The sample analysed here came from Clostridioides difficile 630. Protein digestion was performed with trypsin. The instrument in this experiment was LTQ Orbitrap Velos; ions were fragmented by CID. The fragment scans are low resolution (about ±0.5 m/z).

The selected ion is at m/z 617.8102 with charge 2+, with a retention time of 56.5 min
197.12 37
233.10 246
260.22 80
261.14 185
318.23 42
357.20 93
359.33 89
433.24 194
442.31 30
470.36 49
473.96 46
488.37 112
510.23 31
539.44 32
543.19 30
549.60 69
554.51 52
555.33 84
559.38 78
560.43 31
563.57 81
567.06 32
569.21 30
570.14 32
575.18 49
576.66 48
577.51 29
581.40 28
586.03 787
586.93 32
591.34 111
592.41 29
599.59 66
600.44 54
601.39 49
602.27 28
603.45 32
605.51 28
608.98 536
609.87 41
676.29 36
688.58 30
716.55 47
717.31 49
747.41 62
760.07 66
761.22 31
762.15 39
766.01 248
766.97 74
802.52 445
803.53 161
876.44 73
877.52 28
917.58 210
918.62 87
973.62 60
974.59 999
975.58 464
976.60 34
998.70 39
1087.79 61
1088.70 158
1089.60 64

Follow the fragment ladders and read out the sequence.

Precursor m/z 617.8102, charge 2+, neutral mass 1233.606 Da.

Starting from water plus a proton (19.018), the y series reads from the C-terminus:
y2 260.22: +241.20 = tentatively K/Q + L/I, order unknown
y3 359.33: +99.11 = V
y4 488.37: +129.04 = E
y5 559.38: +71.01 = A
y7 802.52: +243.14 = tentatively D + K/Q, or E + N, or G + W, or R + S, order unknown
y8 917.58: +115.06 = D
y9 974.59: +57.01 = G
The last y ion falls 260.02 short of MH+, which corresponds to tentatively E + M, or F + L/I, or L/I + M(+15.99), or P + Y, order unknown

The b ladder begins at 1.007 (a proton) and is read from the N-terminus:
b2 261.14: +260.13 = tentatively E + M, or F + L/I, or L/I + M(+15.99), or P + Y, order unknown
b3 318.23: +57.09 = G
b4 433.24: +115.01 = D
b6 676.29: +243.05 = tentatively D + K/Q, or E + N, or G + W, or R + S, order unknown
b7 747.41: +71.12 = A
b8 876.44: +129.03 = E
b10 1088.70: +212.26 = tentatively D + P, or L/I + V, order unknown
Interval from the last b ion to the full peptide (MH+ less H2O): 127.90 = K/Q

The complement of y 260.22 lies 113.30 from b 1088.70: L/I

These steps get as far as (260.13 Da)GD(243.05 Da)AEVL(K/Q), leaving the gaps open. Read L as L or I.

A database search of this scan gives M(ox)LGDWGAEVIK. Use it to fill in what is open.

- M(ox)L: calculated 260.119, observed 260.13
- WG: calculated 243.101, observed 243.05
Calculated mass 1233.606 Da; observed 1233.606 Da.

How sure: 99%
Fragment assignments: 233.10 is a2+ | 260.22 is y2+ | 261.14 is b2+ | 318.23 is b3+ | 359.33 is y3+ | 433.24 is b4+ | 470.36 is y4-H2O+ | 488.37 is y4+ | 559.38 is y5+ | 560.43 is y5+ isotope | 591.34 is a5+ | 608.98 is precursor-H2O++ | 676.29 is b6+ | 747.41 is b7+ | 802.52 is y7+ | 803.53 is y7+ isotope | 876.44 is b8+ | 877.52 is b8+ isotope | 917.58 is y8+ | 918.62 is y8+ isotope | 974.59 is y9+ | 1088.70 is b10+ | 1089.60 is b10+ isotope